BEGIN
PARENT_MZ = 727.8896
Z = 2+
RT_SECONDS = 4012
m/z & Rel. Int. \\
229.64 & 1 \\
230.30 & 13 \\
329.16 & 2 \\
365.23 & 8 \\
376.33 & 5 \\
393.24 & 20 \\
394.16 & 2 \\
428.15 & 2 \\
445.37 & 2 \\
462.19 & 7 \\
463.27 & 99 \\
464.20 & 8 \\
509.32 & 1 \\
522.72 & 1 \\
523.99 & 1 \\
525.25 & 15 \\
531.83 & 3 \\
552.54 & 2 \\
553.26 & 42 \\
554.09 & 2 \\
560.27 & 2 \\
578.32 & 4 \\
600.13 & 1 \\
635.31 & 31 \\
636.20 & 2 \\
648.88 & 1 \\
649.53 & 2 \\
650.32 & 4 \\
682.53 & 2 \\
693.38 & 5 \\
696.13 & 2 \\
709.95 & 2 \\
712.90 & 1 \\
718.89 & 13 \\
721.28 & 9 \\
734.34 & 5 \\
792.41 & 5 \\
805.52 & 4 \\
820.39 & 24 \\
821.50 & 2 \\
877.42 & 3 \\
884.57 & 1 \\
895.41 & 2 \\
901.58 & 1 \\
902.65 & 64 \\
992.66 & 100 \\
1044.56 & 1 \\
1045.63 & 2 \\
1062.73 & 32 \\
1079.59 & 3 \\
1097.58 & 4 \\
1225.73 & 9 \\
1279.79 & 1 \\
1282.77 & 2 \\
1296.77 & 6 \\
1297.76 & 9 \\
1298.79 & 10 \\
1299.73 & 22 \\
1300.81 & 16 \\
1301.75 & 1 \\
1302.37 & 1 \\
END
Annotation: 365.23: a1+, 376.33: y1+, 393.24: b1+, 394.16: b1+ M+1, 463.27: y2+, 464.20: y2+ M+1, 525.25: a2+, 531.83: y8++, 553.26: b2+, 554.09: b2+ M+1, 578.32: y3+, 635.31: y4+, 636.20: y4+ M+1, 650.32: b3+, 693.38: a4+, 718.89: precursor-H2O++, 721.28: b4+, 734.34: y5+, 792.41: a5+, 805.52: y6+, 820.39: b5+, 821.50: b5+ M+1, 877.42: b6+, 902.65: y7+, 992.66: b7+, 1062.73: y8+, 1079.59: b8+
ID: [TMT6plex]-YC[Carbamidomethyl]PAVGDSK[TMT6plex] 0.99
Monoisotopic mass: 1453.7641 Da
Precursor error: +0.4 ppm
Matched intensity: 79%
Bond coverage: 8 of 8
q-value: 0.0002
Protein: inositol-3-phosphate synthase (PAPYR_1227, A0ABQ8USF5)
Species: Paratrimastix pyriformis
Residues the ladder does not order: none

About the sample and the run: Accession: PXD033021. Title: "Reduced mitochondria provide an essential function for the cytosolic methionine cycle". Taxon: Paratrimastix pyriformis. Experimental condition: material: cells; tmt channels: differential centrifugation subcellular fractions (LOPIT). Enzymatic digestion was performed using trypsin. Measured on Orbitrap Fusion (CID). Fragment tolerance: 0.5 m/z.